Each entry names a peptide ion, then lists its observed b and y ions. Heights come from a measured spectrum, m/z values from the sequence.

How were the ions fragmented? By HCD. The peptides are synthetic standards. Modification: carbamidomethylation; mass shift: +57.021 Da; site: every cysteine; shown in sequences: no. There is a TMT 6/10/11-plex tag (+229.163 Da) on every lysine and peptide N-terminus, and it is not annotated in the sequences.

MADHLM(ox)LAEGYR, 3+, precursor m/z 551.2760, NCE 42
175.119 14 y1
338.182 1 y2
342.670 41 b4^2
361.211 7 b1
395.204 18 y3
399.212 8 b5^2
432.248 9 b2
472.730 8 b6^2
524.246 7 y4
529.272 1 b7^2
547.275 100 b3
595.283 14 y5
684.334 19 b4
708.367 13 y6
855.403 1 y7

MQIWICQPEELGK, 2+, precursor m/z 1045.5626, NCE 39
361.211 39 b1
376.276 27 y1
433.297 39 y2
489.269 100 b2
546.381 25 y3
602.353 67 b3
675.424 16 y4
788.433 49 b4
804.466 6 y5
901.519 90 y6
1029.578 7 y7
1061.547 11 b6
1189.606 28 y8
1302.693 8 y9
1488.772 7 y10
1601.856 3 y11

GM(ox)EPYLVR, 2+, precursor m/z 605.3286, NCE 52
175.119 100 y1
274.187 11 y2
287.192 28 b1
434.227 5 b2
550.335 4 y4
563.270 9 b3
647.388 32 y5
776.430 4 y6

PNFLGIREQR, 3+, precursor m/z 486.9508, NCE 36
175.119 100 y1
303.178 75 y2
432.220 15 y3
441.266 70 b2
514.316 30 b7^2
578.837 35 b8^2
588.334 80 b3
642.867 35 b9^2
701.405 15 y5
758.427 35 y6
871.511 5 y7